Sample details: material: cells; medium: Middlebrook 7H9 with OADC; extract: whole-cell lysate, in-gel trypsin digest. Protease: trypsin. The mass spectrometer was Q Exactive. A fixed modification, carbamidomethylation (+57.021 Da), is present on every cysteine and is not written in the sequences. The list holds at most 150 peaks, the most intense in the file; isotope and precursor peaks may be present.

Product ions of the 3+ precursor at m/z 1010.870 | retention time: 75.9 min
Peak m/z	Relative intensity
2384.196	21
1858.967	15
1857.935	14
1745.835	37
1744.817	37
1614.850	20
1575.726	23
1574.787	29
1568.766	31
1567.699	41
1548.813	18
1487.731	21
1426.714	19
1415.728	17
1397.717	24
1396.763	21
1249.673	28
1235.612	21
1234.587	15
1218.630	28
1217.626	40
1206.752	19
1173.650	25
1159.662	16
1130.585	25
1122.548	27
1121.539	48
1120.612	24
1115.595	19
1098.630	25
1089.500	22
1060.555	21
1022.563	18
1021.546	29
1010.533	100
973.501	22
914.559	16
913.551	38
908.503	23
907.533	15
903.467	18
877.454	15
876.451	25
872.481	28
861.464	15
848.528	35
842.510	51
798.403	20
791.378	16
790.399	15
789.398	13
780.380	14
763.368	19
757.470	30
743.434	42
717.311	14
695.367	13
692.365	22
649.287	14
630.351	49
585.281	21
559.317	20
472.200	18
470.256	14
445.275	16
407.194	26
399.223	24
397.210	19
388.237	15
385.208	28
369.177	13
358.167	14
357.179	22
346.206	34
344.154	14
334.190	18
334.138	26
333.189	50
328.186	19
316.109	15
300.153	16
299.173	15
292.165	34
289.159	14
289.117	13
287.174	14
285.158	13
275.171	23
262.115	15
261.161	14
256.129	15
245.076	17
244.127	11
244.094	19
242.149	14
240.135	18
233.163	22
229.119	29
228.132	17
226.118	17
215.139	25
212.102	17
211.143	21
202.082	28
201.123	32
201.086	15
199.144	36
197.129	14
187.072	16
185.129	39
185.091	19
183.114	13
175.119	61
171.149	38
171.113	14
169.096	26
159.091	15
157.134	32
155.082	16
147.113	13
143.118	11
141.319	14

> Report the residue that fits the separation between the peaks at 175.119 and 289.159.
Observed difference: 114.040. Matching residue: asparagine (N). Residue mass: 114.043.

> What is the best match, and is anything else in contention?
YKDLQDIIAILGIDELSEEDKQLVNR (prob. 99%)

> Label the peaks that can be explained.
m/z 175.119: y1
m/z 1217.626: y10
m/z 292.165: b2
m/z 757.470: y6
m/z 1021.546: y18²⁺
m/z 1574.787: y13
m/z 1218.630: y10 M+1
m/z 872.481: y7
m/z 407.194: b3
m/z 1130.585: y9
m/z 1173.650: b10
m/z 876.451: b7
m/z 1060.555: b9
m/z 2384.196: b21-H2O
m/z 763.368: b6
m/z 877.454: b7 M+1
m/z 388.237: y3
m/z 1857.935: y16
m/z 289.159: y2
Likely interfering peptide: VVEAFAPAHVVEFFATTDGQAVLANVAGAK, 3+, precursor 1010.53. Ions: y1 147.113, b2 199.144, y3 275.171, b3 328.186, b4 399.223, y5 445.275, y6 559.317, y9 842.510, y10 913.551, y12 1098.630, b11 1120.612